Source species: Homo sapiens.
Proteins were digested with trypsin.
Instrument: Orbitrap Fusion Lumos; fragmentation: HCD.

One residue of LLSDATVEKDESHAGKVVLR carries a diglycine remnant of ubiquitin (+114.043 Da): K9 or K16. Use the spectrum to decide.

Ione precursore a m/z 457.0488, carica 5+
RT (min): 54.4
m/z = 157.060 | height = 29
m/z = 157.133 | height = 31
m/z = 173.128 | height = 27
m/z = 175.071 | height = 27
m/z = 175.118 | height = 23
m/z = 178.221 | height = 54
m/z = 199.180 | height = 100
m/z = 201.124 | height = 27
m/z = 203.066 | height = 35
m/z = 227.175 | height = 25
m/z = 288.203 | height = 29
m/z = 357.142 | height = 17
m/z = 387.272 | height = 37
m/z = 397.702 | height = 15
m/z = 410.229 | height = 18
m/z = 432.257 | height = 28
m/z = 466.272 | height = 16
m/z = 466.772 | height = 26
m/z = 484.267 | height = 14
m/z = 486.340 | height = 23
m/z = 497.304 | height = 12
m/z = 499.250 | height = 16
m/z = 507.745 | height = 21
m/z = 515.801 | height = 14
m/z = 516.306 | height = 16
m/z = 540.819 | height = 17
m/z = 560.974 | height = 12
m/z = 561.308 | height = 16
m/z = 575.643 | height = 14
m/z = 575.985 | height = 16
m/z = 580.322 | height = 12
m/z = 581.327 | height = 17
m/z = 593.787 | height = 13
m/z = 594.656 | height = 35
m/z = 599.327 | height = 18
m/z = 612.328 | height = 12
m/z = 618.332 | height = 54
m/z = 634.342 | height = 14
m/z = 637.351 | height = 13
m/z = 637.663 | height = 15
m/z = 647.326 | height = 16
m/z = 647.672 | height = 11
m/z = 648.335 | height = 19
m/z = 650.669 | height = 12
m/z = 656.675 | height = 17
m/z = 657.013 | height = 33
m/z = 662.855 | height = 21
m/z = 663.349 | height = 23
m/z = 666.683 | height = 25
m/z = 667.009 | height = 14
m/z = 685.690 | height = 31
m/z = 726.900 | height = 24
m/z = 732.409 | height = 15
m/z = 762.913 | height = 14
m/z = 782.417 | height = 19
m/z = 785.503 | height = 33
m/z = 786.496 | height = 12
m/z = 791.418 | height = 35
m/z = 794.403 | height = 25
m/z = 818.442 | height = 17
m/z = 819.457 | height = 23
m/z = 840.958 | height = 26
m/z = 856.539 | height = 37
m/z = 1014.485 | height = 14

The evidence from y11^2 at 662.855, y6 at 785.503 and y7 at 856.539 fits K16 and not K9. Assigned site K16: LLSDATVEKDESHAGK[+114.0429]VVLR.

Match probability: 0.99
Labelled peaks:
173.13  LS-CO internal
175.07  SD-CO internal
175.12  y1
199.18  a2
201.12  LS internal
203.07  SD internal
227.18  b2
288.20  y2
387.27  y3
486.34  y4
497.30  y8^2
540.82  y9^2
560.97  y14^3
561.31  y14^3+i
594.66  y15^3
618.33  y16^3
656.68  y17^3
657.01  y17^3+i
662.86  y11^2
685.69  y18^3
726.90  y12^2
782.42  y13-H2O^2
785.50  y6
791.42  y13^2
840.96  y14^2
856.54  y7